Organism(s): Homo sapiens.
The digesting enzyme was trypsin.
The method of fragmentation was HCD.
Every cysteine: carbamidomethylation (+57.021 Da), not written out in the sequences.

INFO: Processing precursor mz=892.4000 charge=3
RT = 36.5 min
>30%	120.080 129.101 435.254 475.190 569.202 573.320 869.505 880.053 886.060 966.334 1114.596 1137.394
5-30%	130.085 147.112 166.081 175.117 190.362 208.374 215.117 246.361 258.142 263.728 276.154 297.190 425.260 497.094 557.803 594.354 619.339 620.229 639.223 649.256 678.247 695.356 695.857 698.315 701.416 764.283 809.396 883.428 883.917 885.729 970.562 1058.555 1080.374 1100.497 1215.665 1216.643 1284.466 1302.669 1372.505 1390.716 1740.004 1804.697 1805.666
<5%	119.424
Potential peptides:
1. RFGDSSDSDN[Deamidated]GFSSTGSTPAKPTVEK: 0.90
PTMs: deamidation on N10
Elemental formula: C111H171N31O46
Monoisotopic mass: 2674.1994 Da
Precursor error: -7.9 ppm
Protein match: m7GpppN-mRNA hydrolase (DCP2, Q8IU60)
Residues: 242-267
Species: Homo sapiens
Neutral mass: 2674.178 Da
Order not shown by the fragments: R1-D4, S5-F12, G16-S17, P19-A20, P22-V24
Peak labels:
120.08 → Imm-F
129.10 → y1-18
130.09 → y1-17
147.11 → y1
258.14 → y2-18
276.15 → y2
297.19 → internal PAK
435.25 → y8^2
475.19 → b9-18^2
557.80 → y11^2
573.32 → y5
594.35 → internal PAKPTV
678.25 → b13-18^2
695.36 → y14^2
701.42 → y6
869.51 → y8
970.56 → y9
1100.50 → y22^2
1114.60 → y11
1215.67 → y12
1302.67 → y13